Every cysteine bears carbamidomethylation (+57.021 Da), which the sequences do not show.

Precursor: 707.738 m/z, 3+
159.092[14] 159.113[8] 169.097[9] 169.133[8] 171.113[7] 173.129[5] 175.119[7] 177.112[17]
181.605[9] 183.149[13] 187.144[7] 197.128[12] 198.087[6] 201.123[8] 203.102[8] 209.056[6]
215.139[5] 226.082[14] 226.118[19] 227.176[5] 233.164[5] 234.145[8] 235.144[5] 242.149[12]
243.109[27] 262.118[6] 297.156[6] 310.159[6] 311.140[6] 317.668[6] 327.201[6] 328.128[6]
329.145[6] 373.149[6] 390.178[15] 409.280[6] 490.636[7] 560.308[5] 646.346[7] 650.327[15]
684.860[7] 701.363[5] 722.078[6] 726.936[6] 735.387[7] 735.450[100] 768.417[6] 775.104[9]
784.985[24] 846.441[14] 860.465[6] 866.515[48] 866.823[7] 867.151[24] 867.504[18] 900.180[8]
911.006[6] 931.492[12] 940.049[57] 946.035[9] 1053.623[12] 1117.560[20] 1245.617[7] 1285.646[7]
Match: NQFYVPAEAKLAFVVRIR
Certainty: good, 90%
Mods: none
Molecular formula: C100H157N27O24
Intensity explained: 39%
Taxon: Drosophila melanogaster
Explained peaks:
159.092[14](n/a) 159.113[8](n/a) 169.097[9](n/a) 169.133[8](n/a) 171.113[7](n/a) 173.129[5](n/a) 175.119[7](y1) 177.112[17](n/a)
181.605[9](n/a) 183.149[13](n/a) 187.144[7](n/a) 197.128[12](n/a) 198.087[6](n/a) 201.123[8](n/a) 203.102[8](n/a) 209.056[6](n/a)
215.139[5](n/a) 226.082[14](b2-17) 226.118[19](n/a) 227.176[5](n/a) 233.164[5](n/a) 234.145[8](n/a) 235.144[5](n/a) 242.149[12](n/a)
243.109[27](b2) 262.118[6](n/a) 297.156[6](n/a) 310.159[6](n/a) 311.140[6](n/a) 317.668[6](n/a) 327.201[6](n/a) 328.128[6](n/a)
329.145[6](n/a) 373.149[6](b3-17) 390.178[15](b3) 409.280[6](n/a) 490.636[7](n/a) 560.308[5](n/a) 646.346[7](n/a) 650.327[15](n/a)
684.860[7](n/a) 701.363[5](n/a) 722.078[6](n/a) 726.936[6](y13-17^2+) 735.387[7](n/a) 735.450[100](y13^2+) 768.417[6](n/a) 775.104[9](n/a)
784.985[24](y14^2+) 846.441[14](n/a) 860.465[6](n/a) 866.515[48](y15^2+) 866.823[7](n/a) 867.151[24](n/a) 867.504[18](n/a) 900.180[8](n/a)
911.006[6](n/a) 931.492[12](n/a) 940.049[57](y16^2+) 946.035[9](n/a) 1053.623[12](n/a) 1117.560[20](n/a) 1245.617[7](n/a) 1285.646[7](n/a)

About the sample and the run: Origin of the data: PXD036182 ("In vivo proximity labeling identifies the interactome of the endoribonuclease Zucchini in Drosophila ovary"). The specimen is from Drosophila melanogaster. Sample conditions: material: ovary; extract: streptavidin-enriched biotinylated peptides. Protein digestion was performed with trypsin. Note that the data were acquired on Orbitrap Eclipse with HCD fragmentation.